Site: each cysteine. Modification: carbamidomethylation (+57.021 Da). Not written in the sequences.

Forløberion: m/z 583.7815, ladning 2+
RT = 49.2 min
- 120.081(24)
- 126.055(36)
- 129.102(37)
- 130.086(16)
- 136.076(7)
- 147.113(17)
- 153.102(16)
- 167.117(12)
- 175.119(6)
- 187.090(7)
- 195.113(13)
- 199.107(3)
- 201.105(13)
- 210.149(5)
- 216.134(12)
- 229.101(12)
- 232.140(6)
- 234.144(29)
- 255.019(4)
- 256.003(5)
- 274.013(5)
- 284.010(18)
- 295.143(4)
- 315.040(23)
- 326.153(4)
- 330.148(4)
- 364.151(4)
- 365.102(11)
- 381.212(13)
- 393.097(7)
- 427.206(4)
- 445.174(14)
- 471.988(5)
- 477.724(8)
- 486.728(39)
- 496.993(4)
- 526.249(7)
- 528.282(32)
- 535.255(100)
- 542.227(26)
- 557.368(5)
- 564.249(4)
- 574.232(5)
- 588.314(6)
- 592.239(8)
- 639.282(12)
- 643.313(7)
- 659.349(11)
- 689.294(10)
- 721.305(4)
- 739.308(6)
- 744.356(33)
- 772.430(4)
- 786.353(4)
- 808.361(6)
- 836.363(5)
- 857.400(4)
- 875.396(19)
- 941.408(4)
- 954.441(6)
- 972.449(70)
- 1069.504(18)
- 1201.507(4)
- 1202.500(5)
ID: PPPMTDFFSK
Est. probability: 0.99
Modified residues: none; Elemental formula: C55H79N11O15S; Monoisotopic mass: 1165.5478 Da; Matched intensity: 73%; Cleavages seen: 9 of 9; Species: Homo sapiens; Order taken from the database: none
Explained peaks:
- 120.081(24) imm(F)
- 126.055(36) unassigned
- 129.102(37) y(1)-H2O
- 130.086(16) y(1)-NH3
- 136.076(7) unassigned
- 147.113(17) y(1)
- 153.102(16) unassigned
- 167.117(12) a(2)
- 175.119(6) unassigned
- 187.090(7) unassigned
- 195.113(13) b(2)
- 199.107(3) unassigned
- 201.105(13) internal PM-CO
- 210.149(5) unassigned
- 216.134(12) y(2)-H2O
- 229.101(12) internal PM
- 232.140(6) unassigned
- 234.144(29) y(2)
- 255.019(4) unassigned
- 256.003(5) unassigned
- 274.013(5) unassigned
- 284.010(18) unassigned
- 295.143(4) internal FF
- 315.040(23) unassigned
- 326.153(4) internal PPM
- 330.148(4) internal PMT
- 364.151(4) internal TDF
- 365.102(11) unassigned
- 381.212(13) y(3)
- 393.097(7) unassigned
- 427.206(4) unassigned
- 445.174(14) internal PMTD
- 471.988(5) unassigned
- 477.724(8) y(8)-H2O 2+
- 486.728(39) y(8) 2+
- 496.993(4) unassigned
- 526.249(7) y(9)-H2O 2+
- 528.282(32) y(4)
- 535.255(100) y(9) 2+
- 542.227(26) internal PPMTD
- 557.368(5) unassigned
- 564.249(4) unassigned
- 574.232(5) unassigned
- 588.314(6) unassigned
- 592.239(8) internal PMTDF
- 639.282(12) b(6)
- 643.313(7) y(5)
- 659.349(11) unassigned
- 689.294(10) internal PPMTDF
- 721.305(4) unassigned
- 739.308(6) internal PMTDFF
- 744.356(33) y(6)
- 772.430(4) unassigned
- 786.353(4) b(7)
- 808.361(6) unassigned
- 836.363(5) unassigned
- 857.400(4) unassigned
- 875.396(19) y(7)
- 941.408(4) unassigned
- 954.441(6) y(8)-H2O
- 972.449(70) y(8)
- 1069.504(18) y(9)
- 1201.507(4) unassigned
- 1202.500(5) unassigned

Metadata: Species sampled: Homo sapiens. Fragmentation was carried out by HCD.